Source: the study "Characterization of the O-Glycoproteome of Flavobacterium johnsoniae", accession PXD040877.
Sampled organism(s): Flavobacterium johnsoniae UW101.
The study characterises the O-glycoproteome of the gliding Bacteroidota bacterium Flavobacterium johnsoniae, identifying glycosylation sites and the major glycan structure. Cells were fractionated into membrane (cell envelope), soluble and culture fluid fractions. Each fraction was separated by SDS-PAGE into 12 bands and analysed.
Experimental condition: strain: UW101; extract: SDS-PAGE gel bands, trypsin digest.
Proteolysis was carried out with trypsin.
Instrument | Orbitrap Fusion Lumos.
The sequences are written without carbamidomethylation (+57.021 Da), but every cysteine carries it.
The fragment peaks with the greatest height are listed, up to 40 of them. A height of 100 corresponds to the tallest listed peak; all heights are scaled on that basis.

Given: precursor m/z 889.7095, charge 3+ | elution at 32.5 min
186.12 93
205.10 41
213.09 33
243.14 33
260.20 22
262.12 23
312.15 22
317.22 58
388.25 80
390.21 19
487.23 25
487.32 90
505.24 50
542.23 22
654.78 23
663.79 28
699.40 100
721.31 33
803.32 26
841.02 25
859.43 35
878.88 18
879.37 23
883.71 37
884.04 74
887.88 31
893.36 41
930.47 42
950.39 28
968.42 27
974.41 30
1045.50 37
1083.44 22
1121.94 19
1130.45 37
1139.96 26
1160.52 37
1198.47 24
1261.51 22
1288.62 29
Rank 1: FGGKDTDGDGIYDKDDACPDVAGLK with a calcium ion in place of two protons (+37.947 Da) (unlocalised)
ID confidence: probable, 90%
Species: Flavobacterium johnsoniae
Precursor neutral mass: 2666.107 Da
Fragment matches:
186.12 93 internal GK
205.10 41 b_2
213.09 33 internal PD
243.14 33 internal GGK
260.20 22 y_2
262.12 23 b_3
312.15 22 internal PDV
317.22 58 y_3
388.25 80 y_4
390.21 19 b_4
487.23 25 b_5-H2O
487.32 90 y_5
505.24 50 b_5
542.23 22 y_10++
654.78 23 y_12-H2O++
663.79 28 y_12++
699.40 100 y_7
721.31 33 b_7
803.32 26 ?
841.02 25 ?
859.43 35 y_8
878.88 18 y_16-H2O++
879.37 23 y_16-NH3++
883.71 37 parent-H2O+++
884.04 74 parent-NH3+++
887.88 31 y_16++
893.36 41 b_9
930.47 42 y_9
950.39 28 b_10
968.42 27 ?
974.41 30 ?
1045.50 37 ?
1083.44 22 y_10
1121.94 19 ?
1130.45 37 y_21-H2O++
1139.96 26 ?
1160.52 37 ?
1198.47 24 y_11
1261.51 22 ?
1288.62 29 ?